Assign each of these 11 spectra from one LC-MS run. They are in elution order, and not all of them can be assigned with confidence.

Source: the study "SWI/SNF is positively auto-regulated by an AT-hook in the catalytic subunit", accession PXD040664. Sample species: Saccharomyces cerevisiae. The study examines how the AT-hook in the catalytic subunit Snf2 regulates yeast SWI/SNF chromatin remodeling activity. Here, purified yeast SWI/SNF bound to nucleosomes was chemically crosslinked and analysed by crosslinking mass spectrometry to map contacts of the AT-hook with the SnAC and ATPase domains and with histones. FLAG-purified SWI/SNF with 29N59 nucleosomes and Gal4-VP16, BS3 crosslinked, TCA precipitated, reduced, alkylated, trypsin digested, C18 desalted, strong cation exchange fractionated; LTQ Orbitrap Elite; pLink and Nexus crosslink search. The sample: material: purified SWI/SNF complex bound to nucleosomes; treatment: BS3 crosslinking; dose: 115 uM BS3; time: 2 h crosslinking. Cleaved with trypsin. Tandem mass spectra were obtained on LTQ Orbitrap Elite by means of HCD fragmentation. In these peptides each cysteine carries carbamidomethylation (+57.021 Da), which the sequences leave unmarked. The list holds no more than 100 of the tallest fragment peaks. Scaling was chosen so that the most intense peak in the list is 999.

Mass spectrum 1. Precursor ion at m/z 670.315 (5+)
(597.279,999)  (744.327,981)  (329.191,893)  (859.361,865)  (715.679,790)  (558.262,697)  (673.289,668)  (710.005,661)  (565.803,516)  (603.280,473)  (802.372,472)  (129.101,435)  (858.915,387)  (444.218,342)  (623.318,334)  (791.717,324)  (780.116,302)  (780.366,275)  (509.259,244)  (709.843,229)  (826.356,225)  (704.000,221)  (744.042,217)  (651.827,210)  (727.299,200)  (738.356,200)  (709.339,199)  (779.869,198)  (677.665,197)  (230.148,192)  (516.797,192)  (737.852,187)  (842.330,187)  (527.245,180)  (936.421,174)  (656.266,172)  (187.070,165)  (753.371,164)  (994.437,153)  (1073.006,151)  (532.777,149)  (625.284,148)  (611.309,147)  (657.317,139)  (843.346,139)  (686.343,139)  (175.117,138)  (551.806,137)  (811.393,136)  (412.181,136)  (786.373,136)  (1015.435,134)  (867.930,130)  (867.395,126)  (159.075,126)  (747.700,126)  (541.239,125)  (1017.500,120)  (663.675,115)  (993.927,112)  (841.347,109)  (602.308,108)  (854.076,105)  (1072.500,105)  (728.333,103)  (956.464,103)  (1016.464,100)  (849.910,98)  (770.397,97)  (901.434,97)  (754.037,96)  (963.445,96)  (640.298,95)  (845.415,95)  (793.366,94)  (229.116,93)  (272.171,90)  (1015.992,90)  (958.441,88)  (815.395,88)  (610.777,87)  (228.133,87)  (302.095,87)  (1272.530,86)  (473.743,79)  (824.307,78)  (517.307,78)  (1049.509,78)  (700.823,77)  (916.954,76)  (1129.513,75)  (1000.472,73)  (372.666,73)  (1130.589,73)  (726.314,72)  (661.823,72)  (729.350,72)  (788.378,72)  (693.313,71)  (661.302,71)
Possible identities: no peptide assigned

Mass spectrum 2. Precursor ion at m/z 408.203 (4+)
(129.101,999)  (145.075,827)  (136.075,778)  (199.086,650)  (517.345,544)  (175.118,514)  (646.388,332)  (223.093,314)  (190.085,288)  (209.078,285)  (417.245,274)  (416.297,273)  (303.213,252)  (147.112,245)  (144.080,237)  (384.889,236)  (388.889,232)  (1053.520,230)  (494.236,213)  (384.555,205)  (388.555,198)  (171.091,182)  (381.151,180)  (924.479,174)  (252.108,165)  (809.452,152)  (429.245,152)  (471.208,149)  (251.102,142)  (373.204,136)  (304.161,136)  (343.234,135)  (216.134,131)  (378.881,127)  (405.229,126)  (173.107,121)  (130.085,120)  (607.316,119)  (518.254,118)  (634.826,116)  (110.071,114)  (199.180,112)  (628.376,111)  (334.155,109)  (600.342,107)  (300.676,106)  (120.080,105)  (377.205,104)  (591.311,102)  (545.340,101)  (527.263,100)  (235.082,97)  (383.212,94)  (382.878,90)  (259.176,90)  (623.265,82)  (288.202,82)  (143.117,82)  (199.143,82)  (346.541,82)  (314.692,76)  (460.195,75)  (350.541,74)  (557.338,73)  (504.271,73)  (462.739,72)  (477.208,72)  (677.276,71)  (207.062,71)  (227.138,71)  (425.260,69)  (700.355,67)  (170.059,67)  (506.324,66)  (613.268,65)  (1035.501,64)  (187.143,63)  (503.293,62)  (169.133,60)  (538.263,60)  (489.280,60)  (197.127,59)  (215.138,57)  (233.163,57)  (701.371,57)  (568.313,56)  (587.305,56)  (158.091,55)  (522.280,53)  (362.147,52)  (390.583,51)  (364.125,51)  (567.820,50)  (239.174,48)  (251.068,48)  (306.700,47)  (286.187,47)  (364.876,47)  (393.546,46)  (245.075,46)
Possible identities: no peptide assigned

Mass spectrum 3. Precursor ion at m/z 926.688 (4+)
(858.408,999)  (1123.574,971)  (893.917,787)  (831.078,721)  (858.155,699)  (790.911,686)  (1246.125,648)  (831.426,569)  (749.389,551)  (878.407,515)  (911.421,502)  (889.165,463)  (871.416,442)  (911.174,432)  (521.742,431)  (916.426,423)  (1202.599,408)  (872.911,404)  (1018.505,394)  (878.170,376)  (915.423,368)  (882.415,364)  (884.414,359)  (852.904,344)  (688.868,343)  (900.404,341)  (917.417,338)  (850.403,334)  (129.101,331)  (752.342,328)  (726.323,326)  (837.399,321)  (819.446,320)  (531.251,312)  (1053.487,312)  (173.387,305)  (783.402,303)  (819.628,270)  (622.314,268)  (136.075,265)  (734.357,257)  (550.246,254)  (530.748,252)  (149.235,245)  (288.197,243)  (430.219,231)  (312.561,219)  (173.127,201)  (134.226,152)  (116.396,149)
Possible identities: no reliable match

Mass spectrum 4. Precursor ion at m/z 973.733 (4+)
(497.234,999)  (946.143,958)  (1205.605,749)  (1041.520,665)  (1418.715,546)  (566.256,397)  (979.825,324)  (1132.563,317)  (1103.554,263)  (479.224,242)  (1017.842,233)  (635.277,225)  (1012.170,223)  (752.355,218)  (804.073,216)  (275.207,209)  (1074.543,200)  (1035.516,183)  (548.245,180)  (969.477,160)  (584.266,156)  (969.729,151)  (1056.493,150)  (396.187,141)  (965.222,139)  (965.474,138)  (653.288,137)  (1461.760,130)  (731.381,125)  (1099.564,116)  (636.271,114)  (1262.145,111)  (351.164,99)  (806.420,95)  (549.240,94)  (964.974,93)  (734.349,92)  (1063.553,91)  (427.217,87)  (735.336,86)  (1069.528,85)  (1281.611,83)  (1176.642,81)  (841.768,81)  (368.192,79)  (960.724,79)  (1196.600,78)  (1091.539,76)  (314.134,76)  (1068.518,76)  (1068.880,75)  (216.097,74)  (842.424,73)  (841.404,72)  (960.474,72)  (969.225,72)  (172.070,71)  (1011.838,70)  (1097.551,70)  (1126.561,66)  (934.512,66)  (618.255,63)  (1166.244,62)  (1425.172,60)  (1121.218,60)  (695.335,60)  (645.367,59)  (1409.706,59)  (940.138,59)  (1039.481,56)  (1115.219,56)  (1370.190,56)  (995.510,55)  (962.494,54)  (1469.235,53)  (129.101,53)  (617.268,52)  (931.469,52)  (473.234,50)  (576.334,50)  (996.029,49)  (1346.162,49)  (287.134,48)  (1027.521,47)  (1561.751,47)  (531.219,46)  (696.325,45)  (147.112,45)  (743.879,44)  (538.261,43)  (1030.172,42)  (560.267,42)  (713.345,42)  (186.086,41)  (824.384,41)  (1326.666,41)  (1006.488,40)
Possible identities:
#1 (-17.03)-QLGNTSSVANTPSEIPDAHKAEQEDIIEKTESVDKK (0.99)
What each peak is:
| m/z | ion |
|---|---|
| 129.101 | y1-18 |
| 147.112 | y1 |
| 172.070 | int(GN) |
| 186.086 | int(AN) |
| 216.097 | int(NT) |
| 275.207 | y2 |
| 287.134 | int(ANT) |
| 314.134 | int(PSE) |
| 368.192 | a4 |
| 396.187 | b4 |
| 427.217 | int(PSEI) |
| 479.224 | b5-18 |
| 497.234 | b5 |
| 566.256 | b6-18 |
| 576.334 | y5 |
| 584.266 | b6 |
| 645.367 | y11^2 |
| 653.288 | b7-18 |
| 752.355 | b8-18 |
| 804.073 | y21^3 |
| 806.420 | y7 |
| 824.384 | b9-17 |
| 841.404 | b9 |
| 841.768 | y22^3 |
| 931.469 | y16^2 |
| 934.512 | y8 |
| 946.143 | y25^3 |
| 969.225 | precursor-18^4 |
| 969.477 | precursor-17^4 |
| 969.729 | precursor-17^4+i |
| 979.825 | y26^3 |
| 995.510 | y17^2 |
| 1017.842 | y27^3 |
| 1041.520 | y28^3 |
| 1056.493 | b11 |
| 1063.553 | y9 |
| 1074.543 | y29^3 |
| 1099.564 | y19^2 |
| 1103.554 | y30^3 |
| 1132.563 | y31^3 |
| 1166.244 | y32^3 |
| 1176.642 | y10 |
| 1196.600 | y21-18^2 |
| 1205.605 | y21^2 |
| 1262.145 | y22^2 |
| 1326.666 | y23^2 |
| 1370.190 | y24^2 |
| 1409.706 | y25-18^2 |
| 1418.715 | y25^2 |
| 1469.235 | y26^2 |

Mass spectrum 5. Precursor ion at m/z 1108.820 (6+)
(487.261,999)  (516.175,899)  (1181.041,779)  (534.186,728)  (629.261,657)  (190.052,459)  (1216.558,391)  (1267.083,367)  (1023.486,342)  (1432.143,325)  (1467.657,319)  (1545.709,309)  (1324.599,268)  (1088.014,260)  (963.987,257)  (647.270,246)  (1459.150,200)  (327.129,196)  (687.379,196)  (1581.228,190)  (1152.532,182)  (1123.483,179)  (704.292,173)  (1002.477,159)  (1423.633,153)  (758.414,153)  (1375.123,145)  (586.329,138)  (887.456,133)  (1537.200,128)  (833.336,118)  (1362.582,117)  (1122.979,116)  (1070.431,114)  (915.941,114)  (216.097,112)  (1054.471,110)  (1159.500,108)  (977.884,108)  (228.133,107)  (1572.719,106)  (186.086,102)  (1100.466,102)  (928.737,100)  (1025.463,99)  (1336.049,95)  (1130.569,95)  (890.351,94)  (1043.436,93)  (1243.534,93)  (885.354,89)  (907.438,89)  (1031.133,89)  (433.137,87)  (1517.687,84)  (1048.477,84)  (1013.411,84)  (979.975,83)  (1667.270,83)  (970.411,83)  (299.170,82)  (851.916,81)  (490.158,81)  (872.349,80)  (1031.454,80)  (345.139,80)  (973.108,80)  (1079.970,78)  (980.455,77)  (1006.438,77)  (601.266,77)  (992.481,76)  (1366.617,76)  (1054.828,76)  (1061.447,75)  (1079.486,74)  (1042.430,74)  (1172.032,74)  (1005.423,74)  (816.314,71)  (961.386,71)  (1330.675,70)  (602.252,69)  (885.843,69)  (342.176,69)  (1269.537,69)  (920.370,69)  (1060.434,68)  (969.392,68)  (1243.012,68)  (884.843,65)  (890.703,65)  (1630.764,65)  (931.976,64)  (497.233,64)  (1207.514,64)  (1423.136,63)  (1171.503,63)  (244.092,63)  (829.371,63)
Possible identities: none found

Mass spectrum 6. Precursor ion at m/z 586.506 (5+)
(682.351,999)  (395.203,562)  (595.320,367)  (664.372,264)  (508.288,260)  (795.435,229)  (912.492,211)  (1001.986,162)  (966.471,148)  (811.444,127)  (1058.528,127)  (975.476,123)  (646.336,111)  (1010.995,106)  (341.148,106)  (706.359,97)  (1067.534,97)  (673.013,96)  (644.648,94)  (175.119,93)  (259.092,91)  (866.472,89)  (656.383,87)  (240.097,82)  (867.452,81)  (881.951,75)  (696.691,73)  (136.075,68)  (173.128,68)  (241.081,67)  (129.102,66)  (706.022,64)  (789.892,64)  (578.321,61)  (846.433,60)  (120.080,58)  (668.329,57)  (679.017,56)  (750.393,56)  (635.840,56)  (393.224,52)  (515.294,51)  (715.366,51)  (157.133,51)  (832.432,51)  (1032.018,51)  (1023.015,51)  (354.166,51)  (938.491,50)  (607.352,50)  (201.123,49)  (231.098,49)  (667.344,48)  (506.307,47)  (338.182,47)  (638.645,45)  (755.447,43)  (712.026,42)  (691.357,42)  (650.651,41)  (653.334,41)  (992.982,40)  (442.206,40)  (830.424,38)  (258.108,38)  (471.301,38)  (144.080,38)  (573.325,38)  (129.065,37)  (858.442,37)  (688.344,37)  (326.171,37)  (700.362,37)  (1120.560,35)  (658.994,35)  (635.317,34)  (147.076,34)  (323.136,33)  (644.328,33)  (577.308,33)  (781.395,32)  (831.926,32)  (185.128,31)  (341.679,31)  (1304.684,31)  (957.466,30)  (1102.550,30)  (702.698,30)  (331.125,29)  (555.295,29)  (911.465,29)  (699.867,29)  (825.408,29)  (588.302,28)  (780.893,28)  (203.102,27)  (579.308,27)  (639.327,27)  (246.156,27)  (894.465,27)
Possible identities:
#1 EEISDQKPIEHIKEGSEIAISSLGYR (0.99)
What each peak is:
| m/z | ion |
|---|---|
| 136.075 | imm(Y) |
| 157.133 | int(IA-28) |
| 173.128 | int(IS-28) |
| 175.119 | y1 |
| 185.128 | int(IA) |
| 201.123 | int(IS) |
| 231.098 | a2 |
| 241.081 | b2-18 |
| 259.092 | b2 |
| 331.125 | int(SDQ) |
| 338.182 | y2 |
| 341.679 | y6^2 |
| 354.166 | b3-18 |
| 395.203 | y3 |
| 508.288 | y4 |
| 577.308 | y5-18 |
| 595.320 | y5 |
| 650.651 | b17^3 |
| 682.351 | y6 |
| 688.344 | b18^3 |
| 712.026 | b19^3 |
| 795.435 | y7 |
| 866.472 | y8 |
| 966.471 | b17-18^2 |
| 975.476 | b17^2 |
| 1023.015 | b18-18^2 |
| 1032.018 | b18^2 |
| 1058.528 | b19-18^2 |
| 1067.534 | b19^2 |

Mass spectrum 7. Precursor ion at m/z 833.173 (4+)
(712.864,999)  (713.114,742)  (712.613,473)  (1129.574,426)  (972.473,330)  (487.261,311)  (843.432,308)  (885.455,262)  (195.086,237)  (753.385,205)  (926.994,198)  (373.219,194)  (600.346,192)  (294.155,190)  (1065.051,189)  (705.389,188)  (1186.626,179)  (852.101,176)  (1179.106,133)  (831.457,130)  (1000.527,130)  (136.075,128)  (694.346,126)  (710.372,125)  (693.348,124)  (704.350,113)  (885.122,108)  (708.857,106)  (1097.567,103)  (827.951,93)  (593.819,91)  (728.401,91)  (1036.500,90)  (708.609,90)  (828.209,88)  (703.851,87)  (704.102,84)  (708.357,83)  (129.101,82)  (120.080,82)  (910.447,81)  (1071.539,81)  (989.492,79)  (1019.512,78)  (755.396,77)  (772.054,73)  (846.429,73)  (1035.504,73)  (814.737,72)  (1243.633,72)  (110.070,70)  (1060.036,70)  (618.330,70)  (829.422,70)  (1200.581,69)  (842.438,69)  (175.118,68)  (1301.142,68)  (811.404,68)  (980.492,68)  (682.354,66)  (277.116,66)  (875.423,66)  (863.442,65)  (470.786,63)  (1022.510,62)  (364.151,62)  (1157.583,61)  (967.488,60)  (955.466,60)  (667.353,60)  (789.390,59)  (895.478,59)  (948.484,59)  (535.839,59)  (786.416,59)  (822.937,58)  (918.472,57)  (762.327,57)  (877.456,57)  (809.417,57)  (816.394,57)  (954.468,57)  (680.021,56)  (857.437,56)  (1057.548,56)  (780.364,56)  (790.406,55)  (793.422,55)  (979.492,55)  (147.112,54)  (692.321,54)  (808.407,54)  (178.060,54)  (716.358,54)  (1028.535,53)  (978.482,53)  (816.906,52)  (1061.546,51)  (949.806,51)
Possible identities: no peptide assigned

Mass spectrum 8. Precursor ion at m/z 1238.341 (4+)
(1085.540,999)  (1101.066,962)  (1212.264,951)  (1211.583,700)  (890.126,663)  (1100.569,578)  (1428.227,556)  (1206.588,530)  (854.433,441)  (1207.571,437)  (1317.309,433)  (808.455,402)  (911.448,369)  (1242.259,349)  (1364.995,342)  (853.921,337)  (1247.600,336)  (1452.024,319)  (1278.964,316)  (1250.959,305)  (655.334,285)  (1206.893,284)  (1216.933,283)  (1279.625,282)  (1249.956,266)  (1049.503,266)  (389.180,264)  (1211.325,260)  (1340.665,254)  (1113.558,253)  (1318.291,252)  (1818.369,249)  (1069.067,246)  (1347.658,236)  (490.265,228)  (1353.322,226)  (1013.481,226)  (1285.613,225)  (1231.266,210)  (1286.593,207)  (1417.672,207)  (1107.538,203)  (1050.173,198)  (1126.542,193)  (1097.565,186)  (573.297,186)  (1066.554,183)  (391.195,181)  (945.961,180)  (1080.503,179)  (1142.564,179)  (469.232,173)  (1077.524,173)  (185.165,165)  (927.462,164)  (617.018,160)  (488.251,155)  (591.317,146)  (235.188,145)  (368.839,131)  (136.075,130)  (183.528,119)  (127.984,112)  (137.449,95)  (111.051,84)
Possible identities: unassigned

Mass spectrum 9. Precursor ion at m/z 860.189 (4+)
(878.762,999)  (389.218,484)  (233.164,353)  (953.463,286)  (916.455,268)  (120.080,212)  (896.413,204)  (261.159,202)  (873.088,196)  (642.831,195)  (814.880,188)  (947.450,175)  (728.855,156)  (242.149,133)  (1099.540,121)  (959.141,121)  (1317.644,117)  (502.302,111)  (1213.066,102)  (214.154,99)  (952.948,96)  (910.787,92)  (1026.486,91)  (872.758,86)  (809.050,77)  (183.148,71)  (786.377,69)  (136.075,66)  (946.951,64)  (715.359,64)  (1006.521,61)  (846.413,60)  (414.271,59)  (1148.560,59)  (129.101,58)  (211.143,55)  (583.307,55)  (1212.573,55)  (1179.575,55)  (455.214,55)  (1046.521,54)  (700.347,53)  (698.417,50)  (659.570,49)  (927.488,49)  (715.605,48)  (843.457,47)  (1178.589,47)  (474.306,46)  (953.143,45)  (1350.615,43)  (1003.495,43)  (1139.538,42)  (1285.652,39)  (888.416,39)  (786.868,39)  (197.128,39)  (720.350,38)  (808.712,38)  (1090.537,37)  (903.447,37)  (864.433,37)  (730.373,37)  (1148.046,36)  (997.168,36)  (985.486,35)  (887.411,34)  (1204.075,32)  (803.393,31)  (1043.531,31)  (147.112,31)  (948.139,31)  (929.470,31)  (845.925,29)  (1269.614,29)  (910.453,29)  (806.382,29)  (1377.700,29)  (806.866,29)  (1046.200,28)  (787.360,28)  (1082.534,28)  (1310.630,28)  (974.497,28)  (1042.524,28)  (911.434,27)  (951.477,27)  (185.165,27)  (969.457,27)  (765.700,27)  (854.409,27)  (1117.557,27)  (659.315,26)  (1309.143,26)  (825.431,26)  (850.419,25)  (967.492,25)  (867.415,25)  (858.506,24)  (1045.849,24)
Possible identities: none found

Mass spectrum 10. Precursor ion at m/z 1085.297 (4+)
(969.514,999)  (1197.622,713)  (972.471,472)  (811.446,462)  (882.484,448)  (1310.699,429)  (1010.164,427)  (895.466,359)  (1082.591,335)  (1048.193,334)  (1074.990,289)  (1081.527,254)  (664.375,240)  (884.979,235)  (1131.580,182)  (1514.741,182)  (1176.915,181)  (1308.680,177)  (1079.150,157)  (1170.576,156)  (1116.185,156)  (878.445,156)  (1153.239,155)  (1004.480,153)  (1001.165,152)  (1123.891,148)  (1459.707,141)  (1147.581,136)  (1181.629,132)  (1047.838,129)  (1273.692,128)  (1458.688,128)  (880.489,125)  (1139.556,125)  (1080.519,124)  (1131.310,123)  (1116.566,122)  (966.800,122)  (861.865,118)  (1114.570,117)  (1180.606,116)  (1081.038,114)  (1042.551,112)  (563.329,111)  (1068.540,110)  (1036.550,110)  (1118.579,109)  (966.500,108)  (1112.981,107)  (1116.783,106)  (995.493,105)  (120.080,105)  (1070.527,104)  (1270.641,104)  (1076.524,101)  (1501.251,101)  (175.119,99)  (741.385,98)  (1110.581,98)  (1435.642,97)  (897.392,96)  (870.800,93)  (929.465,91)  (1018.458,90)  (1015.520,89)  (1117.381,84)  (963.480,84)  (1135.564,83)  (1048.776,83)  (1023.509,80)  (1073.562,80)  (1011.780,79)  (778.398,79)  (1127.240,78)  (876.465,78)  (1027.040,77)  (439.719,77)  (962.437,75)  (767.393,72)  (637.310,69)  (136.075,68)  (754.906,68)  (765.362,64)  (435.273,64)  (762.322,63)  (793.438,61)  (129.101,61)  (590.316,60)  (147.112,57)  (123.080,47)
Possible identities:
#1 (-17.03)-QDGSYTYHSTNKDNKAELIKPIQNGEIIDISAFTQFLR (0.90)
What each peak is:
| m/z | ion |
|---|---|
| 120.080 | imm(F) |
| 136.075 | imm(Y) |
| 175.119 | y1 |
| 435.273 | y3 |
| 563.329 | y4 |
| 590.316 | y10-18^2 |
| 664.375 | y5 |
| 793.438 | y6-18 |
| 811.446 | y6 |
| 861.865 | b15^2 |
| 882.484 | y7 |
| 897.392 | b16^2 |
| 929.465 | b25^3 |
| 969.514 | y8 |
| 972.471 | b26^3 |
| 1010.164 | b27^3 |
| 1018.458 | b18^2 |
| 1047.838 | b28^3 |
| 1074.990 | b19^2 |
| 1081.038 | precursor-17^4 |
| 1082.591 | y9 |
| 1123.891 | b30^3 |
| 1180.606 | y10-17 |
| 1197.622 | y10 |
| 1310.699 | y11 |
| 1514.741 | b27^2 |

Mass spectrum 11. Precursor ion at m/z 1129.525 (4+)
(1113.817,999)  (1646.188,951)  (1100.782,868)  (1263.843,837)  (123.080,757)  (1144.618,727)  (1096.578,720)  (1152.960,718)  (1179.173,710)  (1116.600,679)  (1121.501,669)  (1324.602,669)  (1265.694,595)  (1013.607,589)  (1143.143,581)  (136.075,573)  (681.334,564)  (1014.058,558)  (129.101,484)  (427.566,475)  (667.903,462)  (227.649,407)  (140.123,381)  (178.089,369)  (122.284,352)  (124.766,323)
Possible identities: unidentified